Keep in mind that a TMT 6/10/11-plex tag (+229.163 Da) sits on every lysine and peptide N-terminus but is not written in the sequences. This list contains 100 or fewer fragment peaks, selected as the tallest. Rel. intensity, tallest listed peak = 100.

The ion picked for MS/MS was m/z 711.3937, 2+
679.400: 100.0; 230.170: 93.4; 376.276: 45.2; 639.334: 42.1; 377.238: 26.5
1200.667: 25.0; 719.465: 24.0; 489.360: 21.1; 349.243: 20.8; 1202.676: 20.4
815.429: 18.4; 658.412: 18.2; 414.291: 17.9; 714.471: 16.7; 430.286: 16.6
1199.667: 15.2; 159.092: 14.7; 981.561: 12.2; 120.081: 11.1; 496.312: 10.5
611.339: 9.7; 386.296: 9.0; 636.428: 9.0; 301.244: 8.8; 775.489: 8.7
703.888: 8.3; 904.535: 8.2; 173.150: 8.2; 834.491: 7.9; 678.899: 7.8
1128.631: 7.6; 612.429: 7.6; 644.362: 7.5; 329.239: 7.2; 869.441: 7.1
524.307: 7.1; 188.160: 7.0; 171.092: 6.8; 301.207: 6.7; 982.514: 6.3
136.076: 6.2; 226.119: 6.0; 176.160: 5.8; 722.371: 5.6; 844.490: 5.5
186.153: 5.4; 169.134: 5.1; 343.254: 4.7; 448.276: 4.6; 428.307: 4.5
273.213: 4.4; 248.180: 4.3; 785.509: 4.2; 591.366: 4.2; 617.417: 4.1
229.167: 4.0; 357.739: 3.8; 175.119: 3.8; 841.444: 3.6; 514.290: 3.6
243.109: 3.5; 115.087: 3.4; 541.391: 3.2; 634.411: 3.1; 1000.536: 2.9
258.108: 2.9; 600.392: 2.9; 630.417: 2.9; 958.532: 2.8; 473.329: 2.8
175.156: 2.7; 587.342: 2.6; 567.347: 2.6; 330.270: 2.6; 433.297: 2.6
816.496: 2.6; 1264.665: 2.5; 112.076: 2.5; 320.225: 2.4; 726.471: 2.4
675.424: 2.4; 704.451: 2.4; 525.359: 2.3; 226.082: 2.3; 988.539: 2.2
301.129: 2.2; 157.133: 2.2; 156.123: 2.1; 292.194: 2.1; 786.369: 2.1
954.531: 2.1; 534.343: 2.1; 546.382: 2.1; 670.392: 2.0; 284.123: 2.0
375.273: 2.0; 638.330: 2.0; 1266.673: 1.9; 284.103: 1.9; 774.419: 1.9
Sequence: FFDM(ox)FLK
Match confidence: almost certain
Other contenders: n/a
Elemental formula: C64[13C]8H106N10[15N]2O15S; Share of listed intensity explained: 50%; Bonds covered: 6 of 6; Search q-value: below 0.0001; Residues the ladder does not order: none
Peak annotations: 376.276 [y1] | 489.360 [y2] | 636.428 [y3] | 377.238 [b1] | 524.307 [b2] | 639.334 [b3] | 786.369 [b4] | 719.465 [y4-CH4SO] | 834.491 [y5-CH4SO] | 981.561 [y6-CH4SO] | 722.371 [b4-CH4SO] | 869.441 [b5-CH4SO] | 982.514 [b6-CH4SO] | 349.243 [a1] | 496.312 [a2] | 611.339 [a3] | 679.400 [parent-CH4SO++] | 120.081 [F immonium] | 230.170 [intact tag]

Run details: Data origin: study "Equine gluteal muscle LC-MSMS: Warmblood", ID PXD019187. Biological source: Equus caballus. Sample details: strain: Warmblood; material: gluteus medius muscle; mixed groups: myofibrillar myopathy and control horses in one TMT10 set; extract: RIPA buffer protein extract, tryptic peptides. The protease used was trypsin. Acquisition was done on Q Exactive HF.